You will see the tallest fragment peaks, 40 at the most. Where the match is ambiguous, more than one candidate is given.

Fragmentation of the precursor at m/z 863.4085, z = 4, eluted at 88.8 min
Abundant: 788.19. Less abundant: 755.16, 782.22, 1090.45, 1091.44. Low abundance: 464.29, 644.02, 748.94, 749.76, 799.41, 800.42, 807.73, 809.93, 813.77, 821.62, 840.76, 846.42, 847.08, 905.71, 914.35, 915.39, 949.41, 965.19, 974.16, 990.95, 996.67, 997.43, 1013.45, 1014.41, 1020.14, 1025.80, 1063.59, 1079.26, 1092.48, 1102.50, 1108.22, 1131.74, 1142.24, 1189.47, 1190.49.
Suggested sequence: SEGSVPRDFDVPFAHTPAFVGSHVDGYDSMVK [90%]
PTMs: none; Elemental formula: C154H224N40O49S; Theoretical neutral mass: 3449.5987 Da; Backbone bonds with an ion: 7 of 31; Residues whose order the peaks leave open: S1-D10, P12-A14, H15-H23, G26-D28, S29-K32
Fragment annotation: 464.29 y4 | 755.16 y21^3+ | 788.19 y22^3+ | 799.41 y7 | 914.35 y8 | 915.39 y8 M+1 | 974.16 y18^2+ | 1013.45 y9 | 1014.41 y9 M+1 | 1090.45 b10 | 1091.44 b10 M+1 | 1131.74 y21^2+ | 1189.47 b11 | 1190.49 b11 M+1

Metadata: Protease used: trypsin. Instrument and fragmentation method: LTQ Orbitrap, CID. Fragment m/z values are accurate only to about 0.5.